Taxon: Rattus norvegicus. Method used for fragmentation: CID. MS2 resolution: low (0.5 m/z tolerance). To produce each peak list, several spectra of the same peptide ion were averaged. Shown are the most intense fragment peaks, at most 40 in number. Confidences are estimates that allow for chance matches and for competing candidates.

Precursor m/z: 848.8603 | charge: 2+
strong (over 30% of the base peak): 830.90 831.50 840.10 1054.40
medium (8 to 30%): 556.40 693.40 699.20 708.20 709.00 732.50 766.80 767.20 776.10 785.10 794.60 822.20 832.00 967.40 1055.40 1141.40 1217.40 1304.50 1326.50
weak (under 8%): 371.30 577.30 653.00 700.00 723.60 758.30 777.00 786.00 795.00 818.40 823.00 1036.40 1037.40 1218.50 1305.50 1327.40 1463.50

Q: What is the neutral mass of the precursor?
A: With 1.00728 as the proton mass, (m/z − 1.00728) × 2 = 1695.706 Da.

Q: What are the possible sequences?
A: {"YTQSYSNC[Carbamidomethyl]HGQHSK": 0.99}

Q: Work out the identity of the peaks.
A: 371.30 is y3, 556.40 is y5, 693.40 is y6, 967.40 is y8, 1054.40 is y9, 1217.40 is y10, 1304.50 is y11, 653.00 is y11^2+, 1141.40 is b9, 1326.50 is b11, 1463.50 is b12, 732.50 is b12^2+, 1036.40 is y9-H2O, 1037.40 is y9-NH3, 758.30 is y13-H2O^2+, 840.10 is parent-H2O^2+, 1055.40 is y9 iso1, 1218.50 is y10 iso1, 1305.50 is y11 iso1, 1327.40 is b11 iso1

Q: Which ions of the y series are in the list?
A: y3, y5, y6, y8, y9, y10 and y11.

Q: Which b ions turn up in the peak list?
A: b9, b11 and b12.